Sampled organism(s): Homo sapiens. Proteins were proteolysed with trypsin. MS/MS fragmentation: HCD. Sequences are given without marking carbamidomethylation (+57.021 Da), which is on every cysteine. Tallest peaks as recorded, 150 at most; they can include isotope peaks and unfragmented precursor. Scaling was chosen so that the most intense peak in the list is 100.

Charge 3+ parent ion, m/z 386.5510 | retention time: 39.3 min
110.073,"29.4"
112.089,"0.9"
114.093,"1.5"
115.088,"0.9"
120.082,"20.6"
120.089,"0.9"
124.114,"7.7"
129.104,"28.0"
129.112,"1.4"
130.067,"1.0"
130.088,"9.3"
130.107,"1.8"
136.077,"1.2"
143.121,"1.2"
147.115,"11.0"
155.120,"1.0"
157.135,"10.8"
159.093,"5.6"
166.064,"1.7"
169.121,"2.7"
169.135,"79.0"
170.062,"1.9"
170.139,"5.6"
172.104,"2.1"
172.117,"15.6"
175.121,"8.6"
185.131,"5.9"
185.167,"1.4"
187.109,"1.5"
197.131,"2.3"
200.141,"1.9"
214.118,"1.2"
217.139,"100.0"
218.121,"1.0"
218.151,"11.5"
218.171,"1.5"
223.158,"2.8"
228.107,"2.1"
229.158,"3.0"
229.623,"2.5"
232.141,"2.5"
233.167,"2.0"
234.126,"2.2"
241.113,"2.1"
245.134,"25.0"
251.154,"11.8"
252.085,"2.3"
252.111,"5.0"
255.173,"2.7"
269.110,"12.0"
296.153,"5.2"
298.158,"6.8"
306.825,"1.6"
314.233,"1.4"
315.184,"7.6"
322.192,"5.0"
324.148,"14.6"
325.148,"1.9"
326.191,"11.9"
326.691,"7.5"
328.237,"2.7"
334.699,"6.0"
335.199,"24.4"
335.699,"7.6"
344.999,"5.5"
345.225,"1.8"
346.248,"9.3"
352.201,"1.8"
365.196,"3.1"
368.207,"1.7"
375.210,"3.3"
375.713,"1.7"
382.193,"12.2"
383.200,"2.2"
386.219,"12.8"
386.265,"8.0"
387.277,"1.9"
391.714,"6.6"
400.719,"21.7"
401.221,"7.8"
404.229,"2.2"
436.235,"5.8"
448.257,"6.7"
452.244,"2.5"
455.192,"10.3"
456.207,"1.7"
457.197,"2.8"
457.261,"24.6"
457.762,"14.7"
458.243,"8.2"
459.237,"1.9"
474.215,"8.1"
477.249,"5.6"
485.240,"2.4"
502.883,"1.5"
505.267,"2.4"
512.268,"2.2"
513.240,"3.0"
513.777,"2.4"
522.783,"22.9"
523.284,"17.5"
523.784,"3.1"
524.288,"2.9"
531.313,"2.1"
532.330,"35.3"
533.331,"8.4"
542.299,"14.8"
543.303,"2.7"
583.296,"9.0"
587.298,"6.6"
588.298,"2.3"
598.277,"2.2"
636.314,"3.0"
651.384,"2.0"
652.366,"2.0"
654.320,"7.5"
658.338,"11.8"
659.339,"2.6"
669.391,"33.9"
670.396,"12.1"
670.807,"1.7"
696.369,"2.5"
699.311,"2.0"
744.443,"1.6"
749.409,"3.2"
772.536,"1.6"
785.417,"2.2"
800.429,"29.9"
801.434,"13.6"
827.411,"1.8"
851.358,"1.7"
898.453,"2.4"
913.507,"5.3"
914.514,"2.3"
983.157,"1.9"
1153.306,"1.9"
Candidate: LMIMHWKAK (confident, 99%)
PTMs: none | Source protein: Transcription elongation factor A protein-like 1 (TCEAL1, Q15170) | Species: Homo sapiens
Fragment annotation: y1 = 147.12; y2 = 218.15; y3 = 346.25; y4 = 532.33; y5 = 669.39; y5^2 = 335.20; y6 = 800.43; y6^2 = 400.72; y7 = 913.51; y7^2 = 457.26; y8^2 = 522.78; b2 = 245.13; y1-18 = 129.10; y1-17 = 130.09; y2-18 = 200.14; y3-18 = 328.24; y5-17 = 652.37; a2 = 217.14; int. MH-28 = 241.11; int. MH = 269.11; int. HW-28 = 296.15; int. WK = 315.18; int. HW = 324.15; int. IMH = 382.19; int. HWK = 452.24; int. MHW = 455.19; int. MIMH = 513.24; int. HWKA = 523.28; immonium H = 110.07; immonium W = 159.09; int. HW M+1 = 325.15; y5^2 M+1 = 335.70; int. IMH M+1 = 383.20; y6^2 M+1 = 401.22; y7^2 M+1 = 457.76; int. HWKA M+1 = 524.29; y4 M+1 = 533.33; y5 M+1 = 670.40; y6 M+1 = 801.43; y7 M+1 = 914.51